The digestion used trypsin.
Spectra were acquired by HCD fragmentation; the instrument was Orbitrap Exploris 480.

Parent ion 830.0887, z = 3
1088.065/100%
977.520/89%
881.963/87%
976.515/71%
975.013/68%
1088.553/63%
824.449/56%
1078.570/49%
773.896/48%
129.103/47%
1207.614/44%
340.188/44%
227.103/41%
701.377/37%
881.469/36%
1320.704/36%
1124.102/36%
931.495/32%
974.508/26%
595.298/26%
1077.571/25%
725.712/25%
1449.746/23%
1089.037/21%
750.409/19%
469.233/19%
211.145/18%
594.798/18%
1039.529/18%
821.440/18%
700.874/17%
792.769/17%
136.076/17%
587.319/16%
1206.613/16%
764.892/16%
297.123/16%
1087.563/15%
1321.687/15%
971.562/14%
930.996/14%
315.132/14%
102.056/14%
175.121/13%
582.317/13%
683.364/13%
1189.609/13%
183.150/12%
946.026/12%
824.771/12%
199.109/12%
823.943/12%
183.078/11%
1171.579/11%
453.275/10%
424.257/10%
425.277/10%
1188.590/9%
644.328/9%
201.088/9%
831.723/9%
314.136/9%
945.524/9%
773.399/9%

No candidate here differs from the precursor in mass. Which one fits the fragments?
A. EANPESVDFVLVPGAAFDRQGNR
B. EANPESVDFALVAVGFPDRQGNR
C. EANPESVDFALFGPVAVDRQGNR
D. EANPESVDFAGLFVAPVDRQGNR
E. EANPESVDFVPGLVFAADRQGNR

EANPESVDFVLVPGAAFDRQGNR (A). Matched ions (b and y): 13 for A, 9 for B, 9 for C, 9 for D and 10 for E.

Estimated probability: 99%
Peak assignments:
- 102.056: a1
- 175.121: y1
- 183.078: b2-18
- 201.088: b2
- 297.123: b3-18
- 315.132: b3
- 594.798: y11(2+)
- 595.298: y11(2+) isotope
- 644.328: y12(2+)
- 700.874: y13(2+)
- 750.409: y14(2+)
- 823.943: y15(2+)
- 881.469: y16(2+)
- 930.996: y17(2+)
- 974.508: y18(2+)
- 1087.563: y20(2+)
- 1171.579: y11-17
- 1188.590: y11
Probable co-eluting peptide: LPELETPVELEYAR, 2+, precursor 829.94. Ions: b2 211.145, b3 340.188, b4 453.275, b5 582.317, b6 683.364, y8 976.515